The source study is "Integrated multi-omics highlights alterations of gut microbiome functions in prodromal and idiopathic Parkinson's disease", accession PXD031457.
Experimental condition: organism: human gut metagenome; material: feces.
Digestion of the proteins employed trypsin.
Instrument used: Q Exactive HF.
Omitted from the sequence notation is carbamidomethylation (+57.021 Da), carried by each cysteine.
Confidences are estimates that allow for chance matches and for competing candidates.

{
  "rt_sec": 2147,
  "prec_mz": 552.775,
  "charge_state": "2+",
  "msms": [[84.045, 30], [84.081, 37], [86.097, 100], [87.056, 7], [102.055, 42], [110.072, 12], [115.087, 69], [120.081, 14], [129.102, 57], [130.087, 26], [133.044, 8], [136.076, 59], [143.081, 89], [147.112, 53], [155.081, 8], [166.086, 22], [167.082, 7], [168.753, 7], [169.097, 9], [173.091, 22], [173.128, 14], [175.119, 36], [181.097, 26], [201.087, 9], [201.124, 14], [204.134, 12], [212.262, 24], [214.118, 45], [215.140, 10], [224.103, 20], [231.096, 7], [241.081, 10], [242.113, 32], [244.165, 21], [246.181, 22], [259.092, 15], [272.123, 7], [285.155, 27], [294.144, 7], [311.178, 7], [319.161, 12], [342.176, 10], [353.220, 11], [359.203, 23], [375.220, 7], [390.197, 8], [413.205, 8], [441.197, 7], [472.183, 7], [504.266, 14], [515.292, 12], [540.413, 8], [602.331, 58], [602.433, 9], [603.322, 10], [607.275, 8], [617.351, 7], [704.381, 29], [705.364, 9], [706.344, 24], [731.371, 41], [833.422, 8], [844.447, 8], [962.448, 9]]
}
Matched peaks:
* 84.045 = immonium E-H2O
* 84.081 = immonium K-NH3
* 86.097 = immonium L/I
* 102.055 = immonium E
* 115.087 = a2
* 129.102 = y1-H2O
* 130.087 = y1-NH3
* 143.081 = b2
* 147.112 = y1
* 246.181 = y2
* 272.123 = b3
* 375.220 = y3
* 504.266 = y4
* 617.351 = y5
* 704.381 = y6
* 833.422 = y7
Putative peptide: AAEESIEEVK (prob. 99%)
Molecular formula: C46H77N11O20
Monoisotopic mass: 1103.5346 Da
Bond coverage: 8 of 9
Order taken from the database: none